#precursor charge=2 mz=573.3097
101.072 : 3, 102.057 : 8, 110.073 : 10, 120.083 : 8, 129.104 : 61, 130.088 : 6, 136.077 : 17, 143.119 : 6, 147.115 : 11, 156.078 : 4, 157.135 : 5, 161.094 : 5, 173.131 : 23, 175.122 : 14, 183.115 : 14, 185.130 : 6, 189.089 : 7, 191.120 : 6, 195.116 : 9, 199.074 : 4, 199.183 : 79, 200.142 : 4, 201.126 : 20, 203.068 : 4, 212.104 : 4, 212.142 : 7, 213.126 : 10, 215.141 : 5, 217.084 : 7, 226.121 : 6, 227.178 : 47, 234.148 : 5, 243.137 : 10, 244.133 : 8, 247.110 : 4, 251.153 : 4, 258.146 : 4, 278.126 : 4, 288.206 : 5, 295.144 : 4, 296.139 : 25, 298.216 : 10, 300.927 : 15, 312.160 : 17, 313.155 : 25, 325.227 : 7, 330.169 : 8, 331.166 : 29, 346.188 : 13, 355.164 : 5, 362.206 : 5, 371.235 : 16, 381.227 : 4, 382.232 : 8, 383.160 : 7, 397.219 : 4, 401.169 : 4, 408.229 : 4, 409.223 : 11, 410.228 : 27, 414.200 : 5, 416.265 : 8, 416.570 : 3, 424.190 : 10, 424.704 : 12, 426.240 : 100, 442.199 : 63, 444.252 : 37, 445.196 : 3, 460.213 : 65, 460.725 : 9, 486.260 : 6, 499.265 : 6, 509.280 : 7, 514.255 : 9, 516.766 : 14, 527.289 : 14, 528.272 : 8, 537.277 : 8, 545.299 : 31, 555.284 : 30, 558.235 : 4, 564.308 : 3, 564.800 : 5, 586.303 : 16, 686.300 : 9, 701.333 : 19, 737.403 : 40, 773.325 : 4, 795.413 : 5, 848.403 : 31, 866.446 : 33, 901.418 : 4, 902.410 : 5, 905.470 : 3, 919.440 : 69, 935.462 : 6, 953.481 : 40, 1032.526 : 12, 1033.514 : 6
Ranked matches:
1) ILAFDSHQSK (confidence 99%)
Chemical formula: C51H80N14O16
Share of listed intensity explained: 30%
Observed mass: 1144.605 Da
Residues the ladder does not order: none
Explained peaks: imm. Q = 101.072, imm. H = 110.073, imm. F = 120.083, y1-H2O = 129.104, y1-NH3 = 130.088, y1 = 147.115, a2 = 199.183, b2 = 227.178, y2 = 234.148, b3 = 298.216, y3 = 362.206, y7^2+ = 424.704, y4 = 499.265, y9^2+ = 516.766, prec-H2O^2+ = 564.308, prec-NH3^2+ = 564.800, y5 = 586.303, y6 = 701.333, y7 = 848.403, y8-NH3 = 902.410, y8 = 919.440, y9 = 1032.526

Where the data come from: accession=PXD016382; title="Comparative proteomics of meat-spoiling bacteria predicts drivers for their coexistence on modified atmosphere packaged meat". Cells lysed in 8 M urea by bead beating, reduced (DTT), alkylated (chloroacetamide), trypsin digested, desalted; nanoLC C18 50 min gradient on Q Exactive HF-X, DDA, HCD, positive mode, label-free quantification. Sample conditions: material: bacterial cells; medium: meat simulation medium; time: exponential growth phase. Cleavage enzyme: trypsin. Instrument = Q Exactive HF-X; fragmentation = HCD.